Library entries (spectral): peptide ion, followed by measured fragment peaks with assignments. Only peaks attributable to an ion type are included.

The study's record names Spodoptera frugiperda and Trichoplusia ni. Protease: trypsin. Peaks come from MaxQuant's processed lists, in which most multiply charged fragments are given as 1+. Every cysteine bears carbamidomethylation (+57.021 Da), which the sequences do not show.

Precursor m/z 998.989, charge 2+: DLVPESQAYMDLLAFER
199.108 21 int(PE-CO)
201.124 90 a2
227.103 60 int(PE)
229.118 81 b2
522.264 22 y4
748.435 74 y6
863.457 25 y7
994.499 95 y8
1157.576 70 y9
1228.606 100 y10
1443.688 81 y12
1669.795 98 y14
Probability: 99%

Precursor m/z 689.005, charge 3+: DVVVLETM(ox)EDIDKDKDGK
129.102 4 y1-H2O
147.112 4 y1
171.150 23 int(VV-CO)
185.165 7 int(VL-CO)
187.108 100 a2
199.144 20 int(VV)
204.135 19 y2
213.159 5 int(VL)
215.103 74 b2
243.136 4 int(LE)
314.171 48 b3
319.163 7 y3
413.241 7 b4
447.254 6 y4
459.745 3 y8 2+
705.827 11 y12 2+
761.340 7 y13-H2O 2+
805.410 14 y7
818.383 12 y14-NH3 2+
826.899 25 y14 2+
1033.519 5 y9
1162.548 12 y10
1539.688 39 y13
1588.779 32 y14-CH4SO
1687.839 19 y15-CH4SO
1751.833 74 y15
Probability: 99%

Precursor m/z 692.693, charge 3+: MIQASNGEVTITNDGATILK
130.086 6 y1-NH3
147.113 18 y1
173.129 22 int(VT-CO)
187.144 16 y3 2+
201.124 42 int(VT)
215.138 6 int(TI)
217.137 40 a2
245.132 13 b2
260.197 17 y2
286.139 5 int(GEV)
314.207 29 int(VTI)
373.190 15 b3
373.282 11 y3
444.227 5 b4
474.332 11 y4
564.818 4 y11-H2O 2+
602.386 19 y6
684.322 14 b7-H2O
702.326 6 b7
717.420 13 y7
831.461 24 y8
930.432 4 b9
932.505 100 y9
1045.590 24 y10
1146.645 37 y11
Probability: 99%